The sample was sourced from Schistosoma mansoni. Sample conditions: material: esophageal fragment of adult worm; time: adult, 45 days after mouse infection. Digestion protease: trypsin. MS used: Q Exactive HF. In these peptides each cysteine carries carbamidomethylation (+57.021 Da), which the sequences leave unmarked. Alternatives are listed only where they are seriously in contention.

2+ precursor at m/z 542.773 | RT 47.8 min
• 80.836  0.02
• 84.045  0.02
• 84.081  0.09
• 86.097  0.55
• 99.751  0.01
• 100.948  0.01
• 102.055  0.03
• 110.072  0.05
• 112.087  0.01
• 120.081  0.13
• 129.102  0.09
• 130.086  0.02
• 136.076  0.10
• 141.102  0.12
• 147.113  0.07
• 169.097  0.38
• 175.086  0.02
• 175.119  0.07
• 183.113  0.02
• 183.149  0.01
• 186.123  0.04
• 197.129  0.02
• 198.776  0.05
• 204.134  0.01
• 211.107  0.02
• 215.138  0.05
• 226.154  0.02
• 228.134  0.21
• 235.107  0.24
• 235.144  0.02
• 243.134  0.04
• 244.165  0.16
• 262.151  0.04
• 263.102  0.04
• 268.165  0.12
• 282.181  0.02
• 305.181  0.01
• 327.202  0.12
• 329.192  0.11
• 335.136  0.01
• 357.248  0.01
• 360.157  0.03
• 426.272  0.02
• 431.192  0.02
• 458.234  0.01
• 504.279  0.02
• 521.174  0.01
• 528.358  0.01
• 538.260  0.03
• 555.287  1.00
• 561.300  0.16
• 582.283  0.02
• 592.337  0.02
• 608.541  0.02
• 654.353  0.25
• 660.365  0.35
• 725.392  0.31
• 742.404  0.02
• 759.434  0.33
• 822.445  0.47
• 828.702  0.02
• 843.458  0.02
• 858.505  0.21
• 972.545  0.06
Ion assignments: 175.119 [y1 +R]; 329.192 [y3 +GP]; 458.234 [y4 +E]; 555.287 [y5 +P]; 654.353 [y6 +V]; 725.392 [y7 +A]; 822.445 [y8 +P]; 263.102 [b2 +DF]; 360.157 [b3 +P]; 431.192 [b4 +A]; 538.260 [y5-NH3]; 235.107 [a2]; 141.102 [PA-CO internal]; 169.097 [PA internal]; 197.129 [VP internal]; 268.165 [PAV internal]; 84.045 [imm(E-H2O)]; 102.055 [imm(E)]; 112.087 [imm(R-NH3)]; 120.081 [imm(F)]
Possible sequences:
#1 DFPAVPEGPR: 99%
Modified residues: none | Molecular formula: C49H73N13O15 | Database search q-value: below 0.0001 | Precursor neutral mass: 1083.531 Da
Probable second peptide in the scan: INVVVGLESR/2 at m/z 543.32, with 228.134 [b2]; 262.151 [y2]; 327.202 [b3]; 426.272 [b4]; 504.279 [y4]; 561.300 [y5]; 660.365 [y6]; 759.434 [y7]; 858.505 [y8]; 972.545 [y9]